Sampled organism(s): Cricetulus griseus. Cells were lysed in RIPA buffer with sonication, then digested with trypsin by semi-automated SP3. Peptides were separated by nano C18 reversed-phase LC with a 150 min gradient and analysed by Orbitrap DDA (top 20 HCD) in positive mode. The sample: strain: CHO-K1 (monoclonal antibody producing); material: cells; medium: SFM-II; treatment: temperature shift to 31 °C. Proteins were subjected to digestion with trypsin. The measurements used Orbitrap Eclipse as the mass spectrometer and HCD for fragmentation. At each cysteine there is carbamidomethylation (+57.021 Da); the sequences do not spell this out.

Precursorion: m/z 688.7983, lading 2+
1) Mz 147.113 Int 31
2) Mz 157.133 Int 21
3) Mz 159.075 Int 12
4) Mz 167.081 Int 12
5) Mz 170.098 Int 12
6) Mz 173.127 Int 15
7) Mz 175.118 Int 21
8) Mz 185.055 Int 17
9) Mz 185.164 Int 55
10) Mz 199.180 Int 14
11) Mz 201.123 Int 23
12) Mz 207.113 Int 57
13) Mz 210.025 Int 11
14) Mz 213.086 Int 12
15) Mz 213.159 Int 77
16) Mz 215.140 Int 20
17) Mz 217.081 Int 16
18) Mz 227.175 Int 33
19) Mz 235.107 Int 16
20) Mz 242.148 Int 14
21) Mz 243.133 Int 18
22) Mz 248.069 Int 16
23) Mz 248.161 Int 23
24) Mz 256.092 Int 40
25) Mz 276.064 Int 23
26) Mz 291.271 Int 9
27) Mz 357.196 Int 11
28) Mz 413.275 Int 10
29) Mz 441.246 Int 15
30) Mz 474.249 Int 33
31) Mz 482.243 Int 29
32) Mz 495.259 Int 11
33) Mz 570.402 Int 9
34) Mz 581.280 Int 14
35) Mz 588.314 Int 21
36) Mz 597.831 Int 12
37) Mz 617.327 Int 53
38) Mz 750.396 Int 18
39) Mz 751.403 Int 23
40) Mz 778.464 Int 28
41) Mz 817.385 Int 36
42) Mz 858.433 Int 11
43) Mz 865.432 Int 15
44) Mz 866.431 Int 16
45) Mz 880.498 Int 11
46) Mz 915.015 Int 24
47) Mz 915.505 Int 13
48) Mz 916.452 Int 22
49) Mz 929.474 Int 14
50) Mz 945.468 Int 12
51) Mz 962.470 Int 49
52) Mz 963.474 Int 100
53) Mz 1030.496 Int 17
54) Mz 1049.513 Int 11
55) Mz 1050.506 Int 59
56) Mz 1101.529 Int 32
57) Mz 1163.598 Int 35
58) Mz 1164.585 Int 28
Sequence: DCANVNDFFFK, 99%
Calculated monoisotopic mass: 1375.5867 Da | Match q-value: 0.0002 | Precursor neutral mass: 1375.582 Da | Order not fixed by the main ion series: D1-C2, N6-D7
Matched peaks:
1) Mz 147.113 Int 31 (y(1))
2) Mz 157.133 Int 21 (none)
3) Mz 159.075 Int 12 (none)
4) Mz 167.081 Int 12 (none)
5) Mz 170.098 Int 12 (none)
6) Mz 173.127 Int 15 (none)
7) Mz 175.118 Int 21 (none)
8) Mz 185.055 Int 17 (none)
9) Mz 185.164 Int 55 (none)
10) Mz 199.180 Int 14 (none)
11) Mz 201.123 Int 23 (none)
12) Mz 207.113 Int 57 (none)
13) Mz 210.025 Int 11 (none)
14) Mz 213.086 Int 12 (none)
15) Mz 213.159 Int 77 (none)
16) Mz 215.140 Int 20 (none)
17) Mz 217.081 Int 16 (none)
18) Mz 227.175 Int 33 (none)
19) Mz 235.107 Int 16 (none)
20) Mz 242.148 Int 14 (none)
21) Mz 243.133 Int 18 (none)
22) Mz 248.069 Int 16 (a(2))
23) Mz 248.161 Int 23 (none)
24) Mz 256.092 Int 40 (none)
25) Mz 276.064 Int 23 (b(2))
26) Mz 291.271 Int 9 (none)
27) Mz 357.196 Int 11 (none)
28) Mz 413.275 Int 10 (none)
29) Mz 441.246 Int 15 (y(3))
30) Mz 474.249 Int 33 (none)
31) Mz 482.243 Int 29 (none)
32) Mz 495.259 Int 11 (none)
33) Mz 570.402 Int 9 (none)
34) Mz 581.280 Int 14 (none)
35) Mz 588.314 Int 21 (y(4))
36) Mz 597.831 Int 12 (none)
37) Mz 617.327 Int 53 (none)
38) Mz 750.396 Int 18 (none)
39) Mz 751.403 Int 23 (none)
40) Mz 778.464 Int 28 (none)
41) Mz 817.385 Int 36 (y(6))
42) Mz 858.433 Int 11 (none)
43) Mz 865.432 Int 15 (none)
44) Mz 866.431 Int 16 (none)
45) Mz 880.498 Int 11 (none)
46) Mz 915.015 Int 24 (none)
47) Mz 915.505 Int 13 (none)
48) Mz 916.452 Int 22 (y(7))
49) Mz 929.474 Int 14 (none)
50) Mz 945.468 Int 12 (none)
51) Mz 962.470 Int 49 (none)
52) Mz 963.474 Int 100 (none)
53) Mz 1030.496 Int 17 (y(8))
54) Mz 1049.513 Int 11 (none)
55) Mz 1050.506 Int 59 (none)
56) Mz 1101.529 Int 32 (y(9))
57) Mz 1163.598 Int 35 (none)
58) Mz 1164.585 Int 28 (none)
Likely co-fragmented peptide: VLLSPDYLPAMR (2+, m/z 687.87): y(1) 175.118, b(2) 213.159, b(4) 413.275, y(4) 474.249, y(6) 750.396, y(8) 962.470